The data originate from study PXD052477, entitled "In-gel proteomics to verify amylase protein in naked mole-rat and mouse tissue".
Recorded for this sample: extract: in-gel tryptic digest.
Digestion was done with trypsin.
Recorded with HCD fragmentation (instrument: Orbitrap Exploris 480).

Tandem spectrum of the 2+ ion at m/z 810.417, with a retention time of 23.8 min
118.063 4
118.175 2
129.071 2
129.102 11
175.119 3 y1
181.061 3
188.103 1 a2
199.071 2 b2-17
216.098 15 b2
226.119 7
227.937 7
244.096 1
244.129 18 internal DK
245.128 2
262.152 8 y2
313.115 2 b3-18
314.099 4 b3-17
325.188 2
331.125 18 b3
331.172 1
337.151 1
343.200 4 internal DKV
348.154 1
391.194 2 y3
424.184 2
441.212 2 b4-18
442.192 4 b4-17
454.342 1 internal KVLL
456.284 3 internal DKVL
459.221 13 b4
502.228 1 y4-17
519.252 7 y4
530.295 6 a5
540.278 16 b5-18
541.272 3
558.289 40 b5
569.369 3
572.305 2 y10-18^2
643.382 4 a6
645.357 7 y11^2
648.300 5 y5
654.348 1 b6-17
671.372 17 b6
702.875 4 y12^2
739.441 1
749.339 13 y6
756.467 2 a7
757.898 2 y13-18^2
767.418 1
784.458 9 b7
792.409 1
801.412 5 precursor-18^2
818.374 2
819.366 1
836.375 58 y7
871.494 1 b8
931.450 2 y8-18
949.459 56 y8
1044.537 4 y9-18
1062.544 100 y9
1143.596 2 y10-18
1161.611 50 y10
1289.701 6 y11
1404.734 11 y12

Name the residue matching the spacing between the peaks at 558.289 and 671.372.
The residue mass of leucine or isoleucine (L/I) is 113.084, which matches the gap of 113.083.

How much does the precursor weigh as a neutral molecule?
Computed: 1618.819 Da. Method: (m/z − 1.00728) × 2.

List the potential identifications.
SQDKVLLSTEQESR
Chance of being right: 99%
Alternative assignments: nothing close

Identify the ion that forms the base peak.
For m/z 1062.544, the assignment is y9: the last 9 residues (LLSTEQESR), charge 1+.

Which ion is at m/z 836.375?
The ion observed at m/z 836.375 is y7. It represents the last 7 residues (STEQESR), charge 1+.

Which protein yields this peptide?
PHD finger protein 24 isoform X1 (Phf24, A0AAX6SCK2, Heterocephalus glaber), residues 357 to 370 (not unique: other genes encoding it, 1).